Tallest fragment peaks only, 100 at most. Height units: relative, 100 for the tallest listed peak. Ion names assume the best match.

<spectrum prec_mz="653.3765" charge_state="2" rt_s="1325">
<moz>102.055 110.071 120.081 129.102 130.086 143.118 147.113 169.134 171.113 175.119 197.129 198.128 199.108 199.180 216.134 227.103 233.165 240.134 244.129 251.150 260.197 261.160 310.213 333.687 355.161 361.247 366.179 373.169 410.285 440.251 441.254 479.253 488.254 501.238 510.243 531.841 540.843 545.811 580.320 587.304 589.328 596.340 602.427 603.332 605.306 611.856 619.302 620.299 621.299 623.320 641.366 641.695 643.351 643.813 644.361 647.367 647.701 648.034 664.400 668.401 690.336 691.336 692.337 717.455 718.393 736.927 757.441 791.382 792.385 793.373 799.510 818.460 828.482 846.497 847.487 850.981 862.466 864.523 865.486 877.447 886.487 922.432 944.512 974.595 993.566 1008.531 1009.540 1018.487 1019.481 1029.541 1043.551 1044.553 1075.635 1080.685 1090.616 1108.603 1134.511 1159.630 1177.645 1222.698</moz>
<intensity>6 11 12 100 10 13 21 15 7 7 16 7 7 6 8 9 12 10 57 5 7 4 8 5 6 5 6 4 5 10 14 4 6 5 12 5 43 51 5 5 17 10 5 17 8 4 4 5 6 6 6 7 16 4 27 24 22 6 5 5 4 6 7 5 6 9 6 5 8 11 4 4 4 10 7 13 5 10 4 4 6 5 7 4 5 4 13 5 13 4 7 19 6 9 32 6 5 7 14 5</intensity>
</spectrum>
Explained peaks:
102.055 → imm. E
120.081 → imm. F
129.102 → y1-H2O
130.086 → y1-NH3
147.113 → y1
199.108 → b2-NH3
216.134 → b2
260.197 → y2
545.811 → y9++
580.320 → b10++
589.328 → y10++
664.400 → y5
847.487 → y7-NH3
864.523 → y7
993.566 → y8
1090.616 → y9
1159.630 → b10
1177.645 → y10
Leading candidate: KSPESLKEFLK - confident, 99%
Mods: none
Formula: C60H100N14O18
Monoisotopic mass: 1304.7340 Da
Precursor mass error: +3.4 ppm
Matched intensity: 31%
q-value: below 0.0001
Protein's organism: Akkermansia muciniphila
Residues the ladder does not order: S5-L6, K7-F9
Likely also present: EKDIHLFTKEDLKTLK/3 at m/z 653.37, with y3 361.247, b3 373.169, y5 602.427, y6 717.455, y7 846.497, y9 1075.635, y10 1222.698

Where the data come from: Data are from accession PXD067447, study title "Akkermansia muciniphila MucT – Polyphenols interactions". The biological source of the sample is Akkermansia muciniphila ATCC BAA-835. Cell pellets lysed by sonication in Tris buffer, proteins reduced, alkylated and trypsin digested; peptides analysed by nanoLC-MS/MS on an nLC1000 with an Orbitrap Exploris 480. Experimental condition: strain: MucT (ATCC BAA-835); material: cells; medium: basal medium; treatment: vehicle control; time: 12 h. For digestion, trypsin was used. Precursors were fragmented using HCD; instrument: Orbitrap Exploris 480.